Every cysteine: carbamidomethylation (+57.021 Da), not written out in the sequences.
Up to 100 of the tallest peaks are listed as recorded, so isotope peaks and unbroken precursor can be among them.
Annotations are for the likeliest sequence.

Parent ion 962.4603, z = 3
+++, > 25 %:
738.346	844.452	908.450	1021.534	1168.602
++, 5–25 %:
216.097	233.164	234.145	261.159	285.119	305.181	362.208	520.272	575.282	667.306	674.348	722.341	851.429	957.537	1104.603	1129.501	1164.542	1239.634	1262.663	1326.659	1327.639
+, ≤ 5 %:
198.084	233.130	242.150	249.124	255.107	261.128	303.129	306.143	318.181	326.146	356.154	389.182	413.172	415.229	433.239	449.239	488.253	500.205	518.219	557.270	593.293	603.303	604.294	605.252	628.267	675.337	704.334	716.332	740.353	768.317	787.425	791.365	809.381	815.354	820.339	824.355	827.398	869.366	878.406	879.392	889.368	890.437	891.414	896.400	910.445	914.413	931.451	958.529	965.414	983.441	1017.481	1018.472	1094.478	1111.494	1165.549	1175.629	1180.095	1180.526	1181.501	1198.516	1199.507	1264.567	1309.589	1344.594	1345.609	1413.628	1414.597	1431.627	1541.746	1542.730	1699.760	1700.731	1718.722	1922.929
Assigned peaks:
- y2, 234.145
- y3, 305.181
- y4, 433.239
- y5, 520.272
- y6, 667.306
- y7, 738.346
- y8, 851.429
- y9, 908.450
- y10, 1021.534
- y11, 1168.602
- y12, 1239.634
- y13, 1326.659
- y15, 1541.746
- b2, 261.159
- b3, 362.208
- b4, 449.239
- b6, 593.293
- b7, 740.353
- b8, 827.398
- b9, 914.413
- b11, 1129.501
- b13, 1344.594
- b14, 1431.627
- y4-H2O, 415.229
- y7-CH4SO, 674.348
- y8-CH4SO, 787.425
- y9-CH4SO, 844.452
- y9-H2O, 890.437
- y9-NH3, 891.414
- y10-CH4SO, 957.537
- y11-CH4SO, 1104.603
- b5-H2O, 488.253
- b6-H2O, 575.282
- b7-H2O, 722.341
- b8-H2O, 809.381
- b9-H2O, 896.400
- b10-H2O, 983.441
- b11-H2O, 1111.494
- b14-H2O, 1413.628
- b14-NH3, 1414.597
- b17-H2O, 1699.760
- b17-NH3, 1700.731
- a2, 233.164
- internal-SQ, 216.097
- internal-GLA, 242.150
- internal-FT, 249.124
- internal-SSQ-H2O, 285.119
- internal-SSQ, 303.129
- internal-SAF, 306.143
- internal-FIG, 318.181
- internal-GLAM[+15.9949], 389.182
Shortlist:
1. LFTSGSFSSSQSQSQSAFIGLAM[+15.9949]SQASK, 99%
Mass error: +1.4 ppm; Matched intensity: 80%; Cleavages seen: 22 of 27; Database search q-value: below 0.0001; Source protein: DUF7721 domain-containing protein (SMACR_00186, A0A8S9A4J2); Organism: Sordaria macrospora; Neutral mass: 2884.359 Da; Residues whose order the peaks leave open: L1-F2, G5-S6, S10-Q11, S12-Q13, S27-K28

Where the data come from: Sampled organism(s): Sordaria macrospora. Sample conditions: strain: R19027 (wild type); genotype: wild type; genome: PRJNA391581; material: mycelium; time: 7 days; medium: BMM liquid medium; method: trypsin digestion, pH 8. Digestion of the proteins employed trypsin.